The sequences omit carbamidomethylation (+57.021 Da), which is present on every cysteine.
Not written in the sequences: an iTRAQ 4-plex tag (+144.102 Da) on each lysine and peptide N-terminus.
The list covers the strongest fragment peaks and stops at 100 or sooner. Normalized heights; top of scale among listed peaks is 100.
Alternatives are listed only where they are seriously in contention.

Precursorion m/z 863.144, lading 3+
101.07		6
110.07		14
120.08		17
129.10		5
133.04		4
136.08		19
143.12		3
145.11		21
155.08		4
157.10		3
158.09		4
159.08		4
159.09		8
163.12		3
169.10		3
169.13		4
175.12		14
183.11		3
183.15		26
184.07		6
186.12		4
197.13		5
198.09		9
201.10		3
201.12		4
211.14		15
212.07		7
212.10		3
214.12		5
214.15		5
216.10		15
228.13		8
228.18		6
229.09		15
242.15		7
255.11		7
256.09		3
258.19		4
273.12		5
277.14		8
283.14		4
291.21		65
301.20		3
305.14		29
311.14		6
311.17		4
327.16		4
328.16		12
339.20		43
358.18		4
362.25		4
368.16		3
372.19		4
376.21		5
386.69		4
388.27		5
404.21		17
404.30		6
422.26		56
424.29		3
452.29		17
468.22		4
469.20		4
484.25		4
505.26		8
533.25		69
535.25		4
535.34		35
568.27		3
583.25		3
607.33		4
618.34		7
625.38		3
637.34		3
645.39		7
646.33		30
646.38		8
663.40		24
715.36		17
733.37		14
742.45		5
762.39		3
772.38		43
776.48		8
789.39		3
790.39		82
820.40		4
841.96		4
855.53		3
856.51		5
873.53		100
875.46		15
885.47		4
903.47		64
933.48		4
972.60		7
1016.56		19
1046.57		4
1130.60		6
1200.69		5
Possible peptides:
1) CVELSGIINTGVNNVPIQLMK - secure
PTMs: only the fixed ones
Calculated mass: 2586.4117 Da
Bonds covered: 16 of 20
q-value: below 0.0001
Protein's organism: Mus musculus
Precursor neutral mass: 2586.410 Da
Stretches of unproven order: L4-S5, T10-V12
Peaks accounted for: Q immonium = 101.07, int GV-CO = 129.10, C(cam) immonium = 133.04, cleaved tag = 145.11, int GV = 157.10, int TG = 159.08, int VP-CO = 169.13, int LS-H2O = 183.11, int PI-CO = 183.15, int VN-CO = 186.12, int VP = 197.13, int NT-H2O = 198.09, int NN-CO = 201.10, int LS = 201.12, int PI = 211.14, int VN = 214.12, int IQ-CO = 214.15, int NT = 216.10, int IN = 228.13, int NN = 229.09, int IQ = 242.15, int NTG-H2O = 255.11, int NTG = 273.12, a1+ = 277.14, y1+ = 291.21, b1+ = 305.14, int NVP = 311.17, int VNN = 328.16, int PIQ = 339.20, int NTGV = 372.19, a2+ = 376.21, b2+ = 404.21, y2+ = 422.26, int PIQL = 452.29, a3+ = 505.26, b3+ = 533.25, y3+ = 535.34, y4-H2O+ = 645.39, y4+ = 663.40, b5-H2O+ = 715.36, b5+ = 733.37, a6+ = 762.39, b6-H2O+ = 772.38, y5+ = 776.48, b6+ = 790.39, y6-NH3+ = 856.51, y6+ = 873.53, b7-H2O+ = 885.47, b7+ = 903.47, y7+ = 972.60, b8+ = 1016.56, b9+ = 1130.60, y9+ = 1200.69

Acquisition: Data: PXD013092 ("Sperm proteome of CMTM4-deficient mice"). The sample originates from Mus musculus. The sample: material: sperm; itraq mix: Cmtm4 knockout and wild type. The digesting enzyme was trypsin. The instrument in this experiment was Q Exactive.